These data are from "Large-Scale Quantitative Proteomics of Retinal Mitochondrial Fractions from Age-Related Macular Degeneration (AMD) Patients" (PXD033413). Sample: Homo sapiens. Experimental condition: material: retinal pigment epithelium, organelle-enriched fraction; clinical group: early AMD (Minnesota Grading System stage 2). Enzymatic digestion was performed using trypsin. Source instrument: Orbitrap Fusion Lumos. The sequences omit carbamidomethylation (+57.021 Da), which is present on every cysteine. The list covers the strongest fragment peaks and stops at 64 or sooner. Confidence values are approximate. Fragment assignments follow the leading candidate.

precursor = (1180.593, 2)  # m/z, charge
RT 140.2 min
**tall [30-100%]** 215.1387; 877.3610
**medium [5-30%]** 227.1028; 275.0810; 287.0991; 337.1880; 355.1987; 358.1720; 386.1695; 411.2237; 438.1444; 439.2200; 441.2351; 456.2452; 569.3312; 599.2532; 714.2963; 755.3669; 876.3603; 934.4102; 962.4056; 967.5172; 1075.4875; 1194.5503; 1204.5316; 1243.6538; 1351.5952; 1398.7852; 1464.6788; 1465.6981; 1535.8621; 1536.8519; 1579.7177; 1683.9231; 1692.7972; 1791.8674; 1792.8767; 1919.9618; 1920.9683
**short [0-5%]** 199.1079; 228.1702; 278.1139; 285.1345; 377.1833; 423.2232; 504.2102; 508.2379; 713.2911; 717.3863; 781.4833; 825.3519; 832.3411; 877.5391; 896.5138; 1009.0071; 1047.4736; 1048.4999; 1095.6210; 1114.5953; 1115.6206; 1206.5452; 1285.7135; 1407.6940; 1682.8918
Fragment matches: [(215.14, "y2"), (569.33, "y5"), (441.24, "y4"), (1579.72, "b13"), (1792.88, "b15 isotope"), (1692.80, "b14"), (1791.87, "b15"), (1204.53, "b10"), (962.41, "b8"), (1075.49, "b9"), (355.20, "internal-KPE"), (227.10, "internal-PE"), (386.17, "b4"), (1351.60, "b11"), (934.41, "a8"), (1920.97, "b16 isotope"), (358.17, "a4"), (287.10, "b3"), (1464.68, "b12"), (1919.96, "b16"), (337.19, "internal-KPE-H2O"), (1535.86, "y13"), (1398.79, "y12"), (199.11, "internal-PE-CO"), (825.35, "b7"), (781.48, "y7"), (228.17, "internal-VK"), (377.18, "internal-NVY"), (423.22, "y4-H2O"), (285.13, "internal-FH"), (1285.71, "y11"), (896.51, "y8"), (1009.01, "b17^2")]
Putative peptide: GDNVYEFHLEFLDLVKPEPV [confident]
Mods: none; Monoisotopic mass: 2359.1736 Da; Bond coverage: 14 of 19; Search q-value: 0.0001; From protein: Very-long-chain (3R)-3-hydroxyacyl-CoA dehydratase 3 (HACD3, Q9P035); Protein positions: 51-70; Observed mass: 2359.171 Da; Residues the ladder does not order: G1-N3, Y5-F7, P19-V20